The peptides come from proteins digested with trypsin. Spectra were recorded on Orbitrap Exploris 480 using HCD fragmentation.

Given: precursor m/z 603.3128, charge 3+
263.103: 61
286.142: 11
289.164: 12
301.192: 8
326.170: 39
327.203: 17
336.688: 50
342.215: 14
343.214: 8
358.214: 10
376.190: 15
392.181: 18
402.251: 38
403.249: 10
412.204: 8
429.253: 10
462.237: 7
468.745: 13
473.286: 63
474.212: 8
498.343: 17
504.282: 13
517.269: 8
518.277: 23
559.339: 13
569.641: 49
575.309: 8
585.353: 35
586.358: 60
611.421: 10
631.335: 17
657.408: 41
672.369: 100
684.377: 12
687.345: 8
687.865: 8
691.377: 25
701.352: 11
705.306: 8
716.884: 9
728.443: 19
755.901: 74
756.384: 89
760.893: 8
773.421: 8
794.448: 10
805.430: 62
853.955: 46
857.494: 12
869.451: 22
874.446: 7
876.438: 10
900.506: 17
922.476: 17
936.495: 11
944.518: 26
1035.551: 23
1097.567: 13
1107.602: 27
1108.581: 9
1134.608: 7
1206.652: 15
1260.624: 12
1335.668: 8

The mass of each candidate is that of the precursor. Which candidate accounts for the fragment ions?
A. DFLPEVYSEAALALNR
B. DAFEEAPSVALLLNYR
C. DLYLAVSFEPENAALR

Choice A (DFLPEVYSEAALALNR). Counting the matched b and y ions gives 16 for A, 0 for B and 1 for C.

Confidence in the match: 99%
Labelled peaks: 289.16: y(2), 402.25: y(3), 473.29: y(4), 586.36: y(5), 657.41: y(6), 728.44: y(7), 857.49: y(8), 429.25: y(8)^2+, 944.52: y(9), 1107.60: y(10), 1206.65: y(11), 716.88: y(13)^2+, 773.42: y(14)^2+, 263.10: b(2), 376.19: b(3), 701.35: b(6), 1335.67: b(12), 326.17: internal-PEV, 358.21: internal-FLP, 392.18: internal-EVY
Probably co-isolated: VQVIPQELC(+57.02)ELPLLR (3+, m/z 603.01): 327.20: b(3), 498.34: y(4), 794.45: b(7), 900.51: y(7)